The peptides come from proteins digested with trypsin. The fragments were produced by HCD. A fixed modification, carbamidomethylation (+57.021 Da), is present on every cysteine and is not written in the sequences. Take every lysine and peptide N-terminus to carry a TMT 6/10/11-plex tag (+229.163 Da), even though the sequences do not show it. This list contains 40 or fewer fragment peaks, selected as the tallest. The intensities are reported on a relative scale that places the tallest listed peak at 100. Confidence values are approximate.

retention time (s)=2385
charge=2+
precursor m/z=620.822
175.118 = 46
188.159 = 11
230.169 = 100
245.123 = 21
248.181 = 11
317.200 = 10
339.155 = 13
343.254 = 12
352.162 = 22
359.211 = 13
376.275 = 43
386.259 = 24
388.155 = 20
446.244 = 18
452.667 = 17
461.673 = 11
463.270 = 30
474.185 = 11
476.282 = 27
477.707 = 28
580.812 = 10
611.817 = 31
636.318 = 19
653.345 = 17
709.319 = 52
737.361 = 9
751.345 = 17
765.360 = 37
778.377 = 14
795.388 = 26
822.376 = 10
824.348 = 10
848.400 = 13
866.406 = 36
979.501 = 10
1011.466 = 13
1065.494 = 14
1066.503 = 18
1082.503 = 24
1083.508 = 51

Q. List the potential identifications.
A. SEW[Trp->Kynurenin]ETLSR (prob. 90%)

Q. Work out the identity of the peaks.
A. 175.118 -> y1; 476.282 -> y4; 317.200 -> b1; 446.244 -> b2; 636.318 -> b3; 765.360 -> b4; 866.406 -> b5; 979.501 -> b6; 245.123 -> y2-NH3; 778.377 -> y6-NH3; 848.400 -> b5-H2O; 737.361 -> a4; 611.817 -> p-H2O++; 230.169 -> whole tag

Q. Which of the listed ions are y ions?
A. y1 and y4.

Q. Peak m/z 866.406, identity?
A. What appears at m/z 866.406 is b5, namely the first 5 residues (SEWET), charge 1+.